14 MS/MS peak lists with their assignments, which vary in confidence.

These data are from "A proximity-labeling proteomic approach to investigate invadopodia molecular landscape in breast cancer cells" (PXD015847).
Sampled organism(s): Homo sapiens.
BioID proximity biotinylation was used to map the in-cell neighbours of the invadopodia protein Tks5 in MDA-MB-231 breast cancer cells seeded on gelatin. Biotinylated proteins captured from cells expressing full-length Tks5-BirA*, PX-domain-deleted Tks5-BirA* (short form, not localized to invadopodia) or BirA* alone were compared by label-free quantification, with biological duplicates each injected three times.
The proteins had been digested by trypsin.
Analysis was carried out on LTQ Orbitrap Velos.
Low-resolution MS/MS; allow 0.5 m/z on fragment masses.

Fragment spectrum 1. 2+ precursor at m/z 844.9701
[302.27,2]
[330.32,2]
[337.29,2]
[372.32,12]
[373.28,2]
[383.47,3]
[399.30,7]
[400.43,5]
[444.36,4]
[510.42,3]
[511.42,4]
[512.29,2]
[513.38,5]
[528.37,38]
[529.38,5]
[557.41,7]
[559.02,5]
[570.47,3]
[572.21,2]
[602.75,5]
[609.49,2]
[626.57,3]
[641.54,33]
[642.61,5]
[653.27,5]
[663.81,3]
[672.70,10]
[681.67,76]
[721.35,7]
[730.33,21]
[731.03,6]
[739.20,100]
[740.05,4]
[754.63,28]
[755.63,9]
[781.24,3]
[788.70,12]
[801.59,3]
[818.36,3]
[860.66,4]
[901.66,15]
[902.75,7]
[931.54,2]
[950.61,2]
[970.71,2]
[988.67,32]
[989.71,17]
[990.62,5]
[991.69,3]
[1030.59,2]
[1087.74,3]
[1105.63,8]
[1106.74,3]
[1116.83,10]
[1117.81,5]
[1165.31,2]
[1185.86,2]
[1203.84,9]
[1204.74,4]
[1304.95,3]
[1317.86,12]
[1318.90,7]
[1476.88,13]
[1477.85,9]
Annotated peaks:
- 372.32: y3+ +PQK
- 528.37: y4+ +R
- 641.54: y5+ +I
- 754.63: y6+ +I
- 901.66: y7+ +F
- 988.67: y8+ +S
- 1116.83: y9+ +Q
- 559.02: y9++
- 1203.84: y10+ +S
- 1304.95: y11+ +T
- 681.67: y12++ +G
- 1476.88: y13+ +N(+0.98)
- 739.20: y13++
- 788.70: y14++ +V
- 1317.86: b12+
- 510.42: y4-H2O+
- 511.42: y4-NH3+
- 970.71: y8-H2O+
- 1185.86: y10-H2O+
- 672.70: y12-H2O++
- 1030.59: b10-H2O+
- 373.28: y3+ isotope
- 529.38: y4+ isotope
- 642.61: y5+ isotope
- 755.63: y6+ isotope
- 902.75: y7+ isotope
- 989.71: y8+ isotope
- 1117.81: y9+ isotope
- 1204.74: y10+ isotope
- 1318.90: b12+ isotope
- 1477.85: y13+ isotope
Top candidate: LVN(+0.98)GTSQSFIIRPQK (75%) or LVNGTSQ(+0.98)SFIIRPQK (20%)
Localization is not certain.
Protein: Focal adhesion kinase 1 (PTK2, Q05397)

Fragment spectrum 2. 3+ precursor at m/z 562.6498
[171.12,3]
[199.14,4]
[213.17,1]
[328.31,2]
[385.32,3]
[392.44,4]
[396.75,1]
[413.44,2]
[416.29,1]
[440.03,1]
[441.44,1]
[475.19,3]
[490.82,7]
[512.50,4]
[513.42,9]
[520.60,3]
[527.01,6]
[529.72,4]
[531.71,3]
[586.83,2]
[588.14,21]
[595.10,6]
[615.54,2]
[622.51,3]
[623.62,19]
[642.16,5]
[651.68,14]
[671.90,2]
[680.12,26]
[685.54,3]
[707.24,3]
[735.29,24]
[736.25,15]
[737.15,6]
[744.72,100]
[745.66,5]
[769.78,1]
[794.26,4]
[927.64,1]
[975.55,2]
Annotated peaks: nothing assigned
Top candidate: none found

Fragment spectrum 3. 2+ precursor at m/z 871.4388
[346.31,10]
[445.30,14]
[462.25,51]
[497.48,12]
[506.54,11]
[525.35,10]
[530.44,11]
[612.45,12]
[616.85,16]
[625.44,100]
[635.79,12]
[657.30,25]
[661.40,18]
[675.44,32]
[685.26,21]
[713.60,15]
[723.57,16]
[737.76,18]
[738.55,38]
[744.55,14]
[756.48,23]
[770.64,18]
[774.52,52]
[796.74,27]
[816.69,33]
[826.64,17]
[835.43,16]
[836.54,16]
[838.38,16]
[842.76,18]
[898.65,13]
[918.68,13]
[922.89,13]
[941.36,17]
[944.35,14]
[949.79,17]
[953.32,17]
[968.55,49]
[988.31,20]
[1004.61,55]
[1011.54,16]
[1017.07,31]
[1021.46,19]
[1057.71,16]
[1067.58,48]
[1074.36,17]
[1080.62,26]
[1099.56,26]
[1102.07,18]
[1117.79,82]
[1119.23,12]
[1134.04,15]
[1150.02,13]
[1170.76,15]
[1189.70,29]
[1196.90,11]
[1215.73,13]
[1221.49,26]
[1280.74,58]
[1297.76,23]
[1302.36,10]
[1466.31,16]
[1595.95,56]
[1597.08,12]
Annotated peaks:
- 462.25: y4+
- 625.44: y5+ +Y
- 738.55: y6+ +I
- 968.55: y8+ +VM
- 1067.58: y9+ +V
- 1297.76: y11+ +TE
- 346.31: b3+ +(+42.01)-FGV
- 445.30: b4+ +V
- 675.44: b6+ +TE
- 774.52: b7+ +V
- 1004.61: b9+ +VM
- 1117.79: b10+ +I
- 1280.74: b11+ +Y
- 1595.95: b14+ +DAE
- 756.48: b7-H2O+
- 1597.08: b14+ isotope
Top candidate: (+42.01)-FGVVTEVVMIYDAEK (90%)
Elemental formula: C80H124N16O25S; Protein: DAZ-associated protein 1 (DAZAP1, Q96EP5)

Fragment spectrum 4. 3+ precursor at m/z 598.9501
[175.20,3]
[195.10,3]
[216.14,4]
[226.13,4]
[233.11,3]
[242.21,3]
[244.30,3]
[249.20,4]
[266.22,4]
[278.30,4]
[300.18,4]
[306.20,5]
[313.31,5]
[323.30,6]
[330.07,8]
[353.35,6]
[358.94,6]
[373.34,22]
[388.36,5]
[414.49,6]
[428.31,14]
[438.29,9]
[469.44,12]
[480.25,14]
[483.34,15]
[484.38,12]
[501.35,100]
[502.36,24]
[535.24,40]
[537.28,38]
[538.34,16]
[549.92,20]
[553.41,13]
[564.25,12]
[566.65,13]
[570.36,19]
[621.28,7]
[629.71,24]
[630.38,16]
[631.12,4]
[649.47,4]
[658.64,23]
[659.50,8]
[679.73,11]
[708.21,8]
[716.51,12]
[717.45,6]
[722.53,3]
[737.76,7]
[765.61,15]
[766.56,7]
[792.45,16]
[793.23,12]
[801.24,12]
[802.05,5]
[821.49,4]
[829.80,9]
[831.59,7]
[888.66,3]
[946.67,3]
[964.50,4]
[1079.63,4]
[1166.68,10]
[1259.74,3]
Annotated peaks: nothing assigned
Top candidate: no peptide assigned

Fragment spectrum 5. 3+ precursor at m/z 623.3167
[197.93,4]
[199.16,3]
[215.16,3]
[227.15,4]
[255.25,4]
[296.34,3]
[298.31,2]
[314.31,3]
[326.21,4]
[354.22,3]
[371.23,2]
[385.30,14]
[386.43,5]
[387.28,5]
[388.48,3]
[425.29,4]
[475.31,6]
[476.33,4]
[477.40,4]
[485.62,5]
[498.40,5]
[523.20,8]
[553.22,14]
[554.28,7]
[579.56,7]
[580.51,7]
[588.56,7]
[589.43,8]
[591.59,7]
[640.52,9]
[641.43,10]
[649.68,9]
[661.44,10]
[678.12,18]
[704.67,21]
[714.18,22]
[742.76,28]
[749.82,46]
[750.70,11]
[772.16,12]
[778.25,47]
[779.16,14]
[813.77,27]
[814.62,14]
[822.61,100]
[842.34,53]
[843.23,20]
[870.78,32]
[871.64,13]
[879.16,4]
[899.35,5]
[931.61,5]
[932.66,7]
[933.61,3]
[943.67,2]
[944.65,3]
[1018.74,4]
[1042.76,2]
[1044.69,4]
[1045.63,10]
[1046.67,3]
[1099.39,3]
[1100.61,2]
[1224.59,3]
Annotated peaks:
- 385.30: y3+ +PIR
- 498.40: y4+ +I
- 661.44: y5+ +Y
- 649.68: y10++
- 714.18: y11++ +E
- 749.82: y12++ +A
- 813.77: y14++ +GA
- 842.34: y15++ +G
- 870.78: y16++ +G
- 371.23: b5+
- 742.76: b14++
- 640.52: y10-H2O++
- 553.22: b7-H2O+
- 215.16: a3+
- 386.43: y3+ isotope
Top candidate: (+57.02)-AGGGAAEQEELHYIPIR (25%) or AGGGAAE(+57.02)QEELHYIPIR (15%)
Localization is not certain.

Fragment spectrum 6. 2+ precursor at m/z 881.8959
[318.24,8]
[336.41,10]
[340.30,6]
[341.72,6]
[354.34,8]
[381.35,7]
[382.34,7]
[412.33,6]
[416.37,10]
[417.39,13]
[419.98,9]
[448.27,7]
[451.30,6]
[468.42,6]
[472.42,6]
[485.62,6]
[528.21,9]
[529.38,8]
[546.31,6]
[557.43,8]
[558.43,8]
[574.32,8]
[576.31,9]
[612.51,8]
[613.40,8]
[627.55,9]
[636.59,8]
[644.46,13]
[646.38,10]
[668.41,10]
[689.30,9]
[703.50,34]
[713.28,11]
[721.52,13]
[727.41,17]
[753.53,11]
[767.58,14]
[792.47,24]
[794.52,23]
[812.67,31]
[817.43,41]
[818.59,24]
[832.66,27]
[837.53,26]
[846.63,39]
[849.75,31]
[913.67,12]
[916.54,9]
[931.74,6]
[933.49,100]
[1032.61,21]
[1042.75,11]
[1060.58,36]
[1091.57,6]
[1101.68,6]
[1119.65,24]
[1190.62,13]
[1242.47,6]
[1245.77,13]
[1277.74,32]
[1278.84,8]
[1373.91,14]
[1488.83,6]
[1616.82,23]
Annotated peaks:
- 646.38: y5+
- 703.50: y6+ +G
- 832.66: y7+ +E
- 933.49: y8+ +T
- 1032.61: y9+ +V
- 1119.65: y10+ +S
- 1190.62: y11+ +A
- 1277.74: y12+ +S
- 644.46: b7+
- 931.74: b10+ +SVT
- 1060.58: b11+ +E
- 1245.77: b13+ +GQ
- 1373.91: b14+ +Q
- 1616.82: b16+ +NE
- 916.54: y8-NH3+
- 1101.68: y10-H2O+
- 468.42: b5-H2O+
- 627.55: b7-NH3+
- 812.67: b9-H2O+
- 913.67: b10-H2O+
- 1042.75: b11-H2O+
- 1278.84: y12+ isotope
Top candidate: (+57.02)-GQGSVSASVTEGQQNEQ (55%)

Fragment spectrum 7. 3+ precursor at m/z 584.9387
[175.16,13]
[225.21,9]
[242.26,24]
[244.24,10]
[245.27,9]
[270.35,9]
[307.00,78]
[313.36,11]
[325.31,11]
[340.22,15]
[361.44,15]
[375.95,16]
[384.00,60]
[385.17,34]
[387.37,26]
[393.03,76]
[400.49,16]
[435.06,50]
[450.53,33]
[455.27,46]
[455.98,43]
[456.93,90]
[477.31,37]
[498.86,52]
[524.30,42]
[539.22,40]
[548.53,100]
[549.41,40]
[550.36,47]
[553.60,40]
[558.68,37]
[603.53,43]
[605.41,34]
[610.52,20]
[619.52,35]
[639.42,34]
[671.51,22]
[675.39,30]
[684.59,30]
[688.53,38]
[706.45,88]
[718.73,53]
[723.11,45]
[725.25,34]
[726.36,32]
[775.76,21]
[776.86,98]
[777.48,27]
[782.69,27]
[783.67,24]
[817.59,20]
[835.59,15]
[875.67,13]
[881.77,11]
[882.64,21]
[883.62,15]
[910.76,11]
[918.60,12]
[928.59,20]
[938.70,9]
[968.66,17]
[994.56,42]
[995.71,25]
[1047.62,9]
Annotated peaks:
- 477.31: y4+
- 548.53: y5+ +A
- 619.52: y6+ +A
- 706.45: y7+ +S
- 835.59: y8+ +E
- 675.39: b6+
- 918.60: b8+ +GW
- 1047.62: b9+ +E
- 524.30: b9++
- 603.53: b11++ +SA
- 313.36: b3-H2O+
- 175.16: a2+
- 549.41: y5+ isotope
Top candidate: SDKGTE(+57.02)GWESAATQTK (40%) or SDK(+57.02)GTEGWESAATQTK (10%) or (+57.02)-SDKGTEGWESAATQTK (10%) or SD(+57.02)KGTEGWESAATQTK (5%)
Localization is not certain.

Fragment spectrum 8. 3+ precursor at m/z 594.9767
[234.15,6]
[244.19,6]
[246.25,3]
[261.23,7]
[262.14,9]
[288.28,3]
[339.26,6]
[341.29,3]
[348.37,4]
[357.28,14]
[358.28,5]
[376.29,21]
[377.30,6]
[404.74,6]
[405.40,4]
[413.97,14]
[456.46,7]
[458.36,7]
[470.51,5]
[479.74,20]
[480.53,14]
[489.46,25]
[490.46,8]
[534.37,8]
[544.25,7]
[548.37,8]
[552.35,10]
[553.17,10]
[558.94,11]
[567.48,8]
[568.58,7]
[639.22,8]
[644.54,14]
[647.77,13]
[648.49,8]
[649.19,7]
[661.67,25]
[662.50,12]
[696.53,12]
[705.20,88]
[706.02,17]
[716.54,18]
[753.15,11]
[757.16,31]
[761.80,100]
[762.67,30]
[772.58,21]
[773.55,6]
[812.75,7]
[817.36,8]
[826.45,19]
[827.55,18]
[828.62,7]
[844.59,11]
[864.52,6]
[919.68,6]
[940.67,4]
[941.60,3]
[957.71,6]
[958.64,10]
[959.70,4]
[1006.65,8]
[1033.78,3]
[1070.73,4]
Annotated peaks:
- 261.23: y3+ +GGK
- 376.29: y4+ +N(+0.98)
- 489.46: y5+ +I
- 716.54: y7+ +QV
- 844.59: y8+ +Q
- 957.71: y9+ +I
- 479.74: y9++
- 1070.73: y10+ +L
- 661.67: y13++ +GGH
- 705.20: y14++ +S
- 262.14: b2+ +C(+57.02)T
- 826.45: b8+
- 413.97: b8++
- 534.37: b10++ +IQ
- 647.77: b12++ +QV
- 940.67: y9-NH3+
- 234.15: a2+
- 548.37: a6+
- 357.28: b3-H2O+ or b7++
- 753.15: b14-H2O++ or y15-NH3++
- 761.80: y15++ or b14++
- 377.30: y4+ isotope
- 490.46: y5+ isotope
- 941.60: y9-NH3+ isotope
Top candidate: C(+57.02)TLSGGHLIQQVIN(+0.98)GGK (98%)
Elemental formula: C75H127N23O25S; Protein: F-box/LRR-repeat protein 18 (FBXL18, Q96ME1)

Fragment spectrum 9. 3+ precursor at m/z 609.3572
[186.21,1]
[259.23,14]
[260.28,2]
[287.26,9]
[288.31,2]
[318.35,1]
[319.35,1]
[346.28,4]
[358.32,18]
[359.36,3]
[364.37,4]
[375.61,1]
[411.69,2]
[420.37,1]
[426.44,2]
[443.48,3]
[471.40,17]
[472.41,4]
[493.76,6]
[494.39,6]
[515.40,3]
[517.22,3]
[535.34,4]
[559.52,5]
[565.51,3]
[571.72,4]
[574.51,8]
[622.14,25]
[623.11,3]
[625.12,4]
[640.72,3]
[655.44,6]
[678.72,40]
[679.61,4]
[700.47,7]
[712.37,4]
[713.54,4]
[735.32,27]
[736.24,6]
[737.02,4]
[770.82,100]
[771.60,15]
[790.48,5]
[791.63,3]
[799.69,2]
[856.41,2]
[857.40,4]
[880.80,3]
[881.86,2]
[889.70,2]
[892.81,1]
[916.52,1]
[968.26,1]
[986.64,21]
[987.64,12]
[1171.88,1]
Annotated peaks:
- 790.48: y6+
- 889.70: y7+ +V
- 986.64: y8+ +P
- 493.76: y8++
- 622.14: y11++ +AGK
- 678.72: y12++ +L
- 735.32: y13++ +L
- 770.82: y14++ +A
- 287.26: b2+ +(+26.02)-IF
- 358.32: b3+ +A
- 471.40: b4+ +L
- 655.44: b6+ +LA
- 712.37: b7+ +G
- 346.28: y3-NH3+
- 259.23: a2+ or y2-NH3+
- 359.36: b3+ isotope
- 472.41: b4+ isotope
- 791.63: y6+ isotope
- 987.64: y8+ isotope
Top candidate: (+26.02)-IFALLAGKPVWQLSEK (85%)
Protein: Nuclear pore complex protein Nup98-Nup96 (NUP98, P52948)

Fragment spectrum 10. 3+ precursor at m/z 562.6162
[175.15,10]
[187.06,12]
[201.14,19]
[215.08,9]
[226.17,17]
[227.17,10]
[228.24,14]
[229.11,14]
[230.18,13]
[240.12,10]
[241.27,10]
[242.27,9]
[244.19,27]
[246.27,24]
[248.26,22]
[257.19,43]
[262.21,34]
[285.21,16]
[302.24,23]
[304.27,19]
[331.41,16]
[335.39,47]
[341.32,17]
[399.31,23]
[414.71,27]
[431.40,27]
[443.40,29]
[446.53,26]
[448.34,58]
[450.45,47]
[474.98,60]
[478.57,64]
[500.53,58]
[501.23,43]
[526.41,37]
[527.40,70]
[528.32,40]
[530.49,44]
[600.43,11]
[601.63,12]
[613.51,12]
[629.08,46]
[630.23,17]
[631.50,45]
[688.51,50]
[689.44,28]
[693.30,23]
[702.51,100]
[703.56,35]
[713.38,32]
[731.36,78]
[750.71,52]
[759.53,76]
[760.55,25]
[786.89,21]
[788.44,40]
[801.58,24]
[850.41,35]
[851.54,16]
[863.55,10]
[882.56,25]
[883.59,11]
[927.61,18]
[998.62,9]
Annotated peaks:
- 631.50: y5+
- 702.51: y6+ +A
- 801.58: y7+ +V
- 478.57: y9++ +GP
- 629.08: y11++ +DE(+57.02)
- 693.30: y12++ +K
- 750.71: y13++ +D
- 187.06: b2+ +GE
- 302.24: b3+ +D
- 731.36: b6+ +KDE(+57.02)
- 788.44: b7+ +G
- 443.40: b8++ +P
- 257.19: y2-H2O+
- 613.51: y5-H2O+
- 713.38: b6-H2O+
- 703.56: y6+ isotope
Top candidate: GEDKDE(+57.02)GPVAEQVKK (30%) or GEDKD(+57.02)EGPVAEQVKK (25%) or GEDK(+57.02)DEGPVAEQVKK (5%)
Localization is not certain.

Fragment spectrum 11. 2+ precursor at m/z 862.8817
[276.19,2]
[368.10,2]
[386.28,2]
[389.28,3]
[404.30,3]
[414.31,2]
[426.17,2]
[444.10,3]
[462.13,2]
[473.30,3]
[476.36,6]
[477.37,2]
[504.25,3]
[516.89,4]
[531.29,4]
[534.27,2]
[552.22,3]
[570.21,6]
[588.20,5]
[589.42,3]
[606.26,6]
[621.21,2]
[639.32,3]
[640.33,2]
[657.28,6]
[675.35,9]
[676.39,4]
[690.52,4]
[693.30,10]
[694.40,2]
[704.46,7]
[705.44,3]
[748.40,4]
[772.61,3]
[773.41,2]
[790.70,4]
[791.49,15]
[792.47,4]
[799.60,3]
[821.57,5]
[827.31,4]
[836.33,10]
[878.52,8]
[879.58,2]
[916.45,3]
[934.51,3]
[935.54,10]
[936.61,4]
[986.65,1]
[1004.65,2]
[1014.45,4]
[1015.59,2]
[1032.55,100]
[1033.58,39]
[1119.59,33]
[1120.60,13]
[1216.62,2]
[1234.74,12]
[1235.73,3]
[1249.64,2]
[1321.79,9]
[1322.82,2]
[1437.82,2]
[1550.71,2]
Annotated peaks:
- 276.19: y2+ +TR
- 389.28: y3+ +L
- 476.36: y4+ +S
- 589.42: y5+ +L
- 704.46: y6+ +S(+27.99)
- 791.49: y7+ +S
- 878.52: y8+ +S
- 935.54: y9+ +G
- 1032.55: y10+ +P
- 516.89: y10++
- 1119.59: y11+ +S
- 1234.74: y12+ +D
- 1321.79: y13+ +S
- 404.30: b5+
- 606.26: b7+ +SD
- 693.30: b8+ +S
- 934.51: b11+ +PGS
- 1550.71: b17+
- 1216.62: y12-H2O+
- 386.28: b5-H2O+
- 473.30: b6-H2O+
- 588.20: b7-H2O+
- 675.35: b8-H2O+
- 916.45: b11-H2O+
- 477.37: y4+ isotope
- 676.39: b8-H2O+ isotope
- 694.40: b8+ isotope
- 705.44: y6+ isotope
- 792.47: y7+ isotope
- 879.58: y8+ isotope
- 936.61: y9+ isotope
- 1033.58: y10+ isotope
- 1120.60: y11+ isotope
- 1235.73: y12+ isotope
- 1322.82: y13+ isotope
Top candidate: GSSGDSDSPGSSS(+27.99)LSLTR (70%) or GSSGDSDSPGSS(+27.99)SLSLTR (15%)
Localization is not certain.
Protein: SH3 and PX domain-containing protein 2A (SH3PXD2A, Q5TCZ1)

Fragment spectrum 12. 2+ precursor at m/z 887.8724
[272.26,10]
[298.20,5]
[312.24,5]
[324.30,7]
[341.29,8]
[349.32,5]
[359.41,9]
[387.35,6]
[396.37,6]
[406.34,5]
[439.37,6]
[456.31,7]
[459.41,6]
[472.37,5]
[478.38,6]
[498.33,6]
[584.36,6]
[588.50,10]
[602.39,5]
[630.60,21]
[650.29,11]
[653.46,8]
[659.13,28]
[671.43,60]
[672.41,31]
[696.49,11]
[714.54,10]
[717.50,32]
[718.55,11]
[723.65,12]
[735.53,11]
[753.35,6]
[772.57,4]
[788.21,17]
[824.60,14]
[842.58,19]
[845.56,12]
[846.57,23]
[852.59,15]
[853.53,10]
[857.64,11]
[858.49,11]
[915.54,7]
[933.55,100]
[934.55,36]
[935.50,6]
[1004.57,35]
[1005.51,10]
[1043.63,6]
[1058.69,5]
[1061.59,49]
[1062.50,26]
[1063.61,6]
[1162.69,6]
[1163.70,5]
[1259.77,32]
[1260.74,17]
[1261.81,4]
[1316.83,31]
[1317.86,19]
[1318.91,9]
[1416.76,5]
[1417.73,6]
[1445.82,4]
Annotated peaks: nothing assigned
Top candidate: unidentified

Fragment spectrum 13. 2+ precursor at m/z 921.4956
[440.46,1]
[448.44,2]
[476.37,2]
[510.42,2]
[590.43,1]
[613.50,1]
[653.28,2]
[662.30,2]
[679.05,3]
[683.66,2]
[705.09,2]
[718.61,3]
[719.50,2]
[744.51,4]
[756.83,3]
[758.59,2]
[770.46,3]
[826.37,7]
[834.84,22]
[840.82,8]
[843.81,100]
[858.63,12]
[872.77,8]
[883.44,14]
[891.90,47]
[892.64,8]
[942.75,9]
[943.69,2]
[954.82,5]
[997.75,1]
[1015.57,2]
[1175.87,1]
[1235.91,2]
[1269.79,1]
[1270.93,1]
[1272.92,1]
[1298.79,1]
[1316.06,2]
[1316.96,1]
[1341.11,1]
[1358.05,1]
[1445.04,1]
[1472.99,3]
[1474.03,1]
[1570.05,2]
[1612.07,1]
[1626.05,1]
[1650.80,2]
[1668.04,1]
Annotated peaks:
- 758.59: y7+
- 942.75: y9+ +PS
- 510.42: b4+
- 744.51: b6+ +PH
- 770.46: b14++
- 1668.04: b15+ +Q
- 834.84: b15++
- 883.44: b7-NH3+
- 705.09: b13-H2O++
- 872.77: a7+
- 943.69: y9+ isotope
Top candidate: (+57.02)-RPAQPHRPSPASSLQR (50%) or RPAQPH(+57.02)RPSPASSLQR (10%)
Localization is not certain.

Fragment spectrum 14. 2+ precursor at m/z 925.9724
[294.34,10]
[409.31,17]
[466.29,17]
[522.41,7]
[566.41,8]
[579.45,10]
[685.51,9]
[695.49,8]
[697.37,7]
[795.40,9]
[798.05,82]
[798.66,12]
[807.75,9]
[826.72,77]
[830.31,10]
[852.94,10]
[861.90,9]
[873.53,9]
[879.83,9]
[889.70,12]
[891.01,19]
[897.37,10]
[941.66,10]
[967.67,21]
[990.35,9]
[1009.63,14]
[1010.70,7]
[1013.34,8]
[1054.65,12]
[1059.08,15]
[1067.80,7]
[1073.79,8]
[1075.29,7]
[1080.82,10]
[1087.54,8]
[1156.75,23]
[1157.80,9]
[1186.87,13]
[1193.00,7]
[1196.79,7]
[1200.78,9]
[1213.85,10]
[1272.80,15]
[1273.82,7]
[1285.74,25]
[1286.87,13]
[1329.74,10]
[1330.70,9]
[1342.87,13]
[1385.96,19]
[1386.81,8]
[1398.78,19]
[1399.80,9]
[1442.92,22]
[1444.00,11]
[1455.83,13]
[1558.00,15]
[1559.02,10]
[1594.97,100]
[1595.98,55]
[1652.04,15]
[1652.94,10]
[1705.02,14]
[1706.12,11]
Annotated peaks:
- 294.34: y2+ +FK
- 409.31: y3+ +D
- 522.41: y4+ +L
- 1009.63: y8+
- 1156.75: y9+ +F
- 1285.74: y10+ +E
- 1398.78: y11+ +I
- 1594.97: y13+ +PV
- 798.05: y13++
- 566.41: b5+
- 695.49: b6+ +E
- 941.66: b8+ +FV
- 1329.74: b11+ +C(+57.02)EV
- 1442.92: b12+ +L
- 1558.00: b13+ +D
- 1073.79: a9+
- 1705.02: b14+ or y14-H2O+
- 1010.70: y8+ isotope
- 1157.80: y9+ isotope
- 1286.87: y10+ isotope
- 1330.70: b11+ isotope
- 1399.80: y11+ isotope
- 1444.00: b12+ isotope
- 1559.02: b13+ isotope
- 1595.98: y13+ isotope
Top candidate: (+57.02)-AQPVIEFVC(+57.02)EVLDFK (85%)
Elemental formula: C85H131N19O25S; Protein: Protein argonaute-2 (AGO2, Q9UKV8)